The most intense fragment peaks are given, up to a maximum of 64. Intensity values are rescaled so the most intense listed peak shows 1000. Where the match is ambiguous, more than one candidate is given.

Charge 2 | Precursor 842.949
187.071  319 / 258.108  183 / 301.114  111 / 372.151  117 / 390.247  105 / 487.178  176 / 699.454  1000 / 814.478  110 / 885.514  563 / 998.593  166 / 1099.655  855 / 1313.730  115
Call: DAANDVTIADPLVSKR, 99%
Molecular formula: C71H121N21O26; Calculated monoisotopic mass: 1683.8792 Da; Explained intensity: 100%; Bonds covered: 10 of 15; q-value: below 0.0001; Neutral mass: 1683.883 Da
What each peak is: 699.454 is y6, 1099.655 is y10, 885.514 is y8, 187.071 is b2, 258.108 is b3, 487.178 is b5, 998.593 is y9, 372.151 is b4, 1313.730 is y12, 301.114 is int(AND), 814.478 is y7, 390.247 is y3

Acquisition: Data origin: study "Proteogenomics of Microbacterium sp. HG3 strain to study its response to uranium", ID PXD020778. Sample source (organism): Microbacterium sp. Sample details: strain: HG3. The digestion used trypsin. The instrument in this experiment was Q Exactive HF.